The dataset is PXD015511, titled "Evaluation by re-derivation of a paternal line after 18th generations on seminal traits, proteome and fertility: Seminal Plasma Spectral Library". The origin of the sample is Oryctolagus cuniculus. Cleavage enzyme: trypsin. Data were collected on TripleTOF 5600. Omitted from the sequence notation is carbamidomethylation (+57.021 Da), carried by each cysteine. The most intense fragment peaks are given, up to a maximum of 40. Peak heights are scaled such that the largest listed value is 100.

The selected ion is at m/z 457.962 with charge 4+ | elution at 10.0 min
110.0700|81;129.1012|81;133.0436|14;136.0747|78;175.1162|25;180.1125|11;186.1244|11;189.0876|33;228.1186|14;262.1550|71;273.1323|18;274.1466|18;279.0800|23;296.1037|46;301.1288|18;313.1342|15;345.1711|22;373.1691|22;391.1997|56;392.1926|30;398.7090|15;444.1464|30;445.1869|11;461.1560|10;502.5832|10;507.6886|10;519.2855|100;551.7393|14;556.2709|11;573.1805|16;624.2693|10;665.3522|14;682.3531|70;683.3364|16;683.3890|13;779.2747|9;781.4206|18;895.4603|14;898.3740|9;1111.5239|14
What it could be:
1. CYHEKSENVYKESR (firm)
Modified residues: only the fixed ones
Chemical formula: C77H117N23O27S
Calculated mass: 1827.8210 Da
Explained intensity: 61%
Bond coverage: 10 of 13
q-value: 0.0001
Taxon: Oryctolagus cuniculus
Stretches of unproven order: C1-Y2, E4-K5, S6-E7
Assigned peaks: 519.2855 is y4 | 110.0700 is immonium H | 136.0747 is immonium Y | 262.1550 is y2 | 682.3531 is y5 | 391.1997 is y3 | 296.1037 is a2 | 175.1162 is y1 | 273.1323 is int. YH-CO | 301.1288 is int. YH | 781.4206 is y6 | 133.0436 is a1 | 228.1186 is y5+++ | 895.4603 is y7 | 1111.5239 is y9 | 556.2709 is y9++ | 461.1560 is b3 | 502.5832 is y12+++